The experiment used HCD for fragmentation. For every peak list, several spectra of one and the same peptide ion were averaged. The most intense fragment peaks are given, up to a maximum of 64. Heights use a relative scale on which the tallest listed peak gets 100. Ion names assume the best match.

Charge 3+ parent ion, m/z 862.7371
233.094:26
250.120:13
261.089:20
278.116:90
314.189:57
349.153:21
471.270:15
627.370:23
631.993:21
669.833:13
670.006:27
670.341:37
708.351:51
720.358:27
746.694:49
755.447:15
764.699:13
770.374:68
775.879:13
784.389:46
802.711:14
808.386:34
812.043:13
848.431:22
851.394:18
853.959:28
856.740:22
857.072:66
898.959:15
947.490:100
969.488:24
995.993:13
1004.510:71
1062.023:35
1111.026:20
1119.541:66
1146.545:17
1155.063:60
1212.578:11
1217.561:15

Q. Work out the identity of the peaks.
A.
471.270  y4
627.370  y5
314.189  y5(2+)
669.833  y11(2+)
720.358  y12(2+)
784.389  y13(2+)
848.431  y14(2+)
898.959  y15(2+)
947.490  y16(2+)
1004.510  y17(2+)
1062.023  y18(2+)
1119.541  y19(2+)
746.694  y19(3+)
1155.063  y20(2+)
770.374  y20(3+)
808.386  y21(3+)
278.116  b2
349.153  b3
775.879  y13-17(2+)
995.993  y17-17(2+)
1111.026  y19-17(2+)
1146.545  y20-17(2+)
261.089  b2-17
250.120  a2
856.740  parent-18(3+)
857.072  parent-17(3+)

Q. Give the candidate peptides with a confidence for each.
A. YNAN[Deamidated]DNPTKQTAFSQYDRPQAR
ID confidence: 98%
Alternatives: nothing close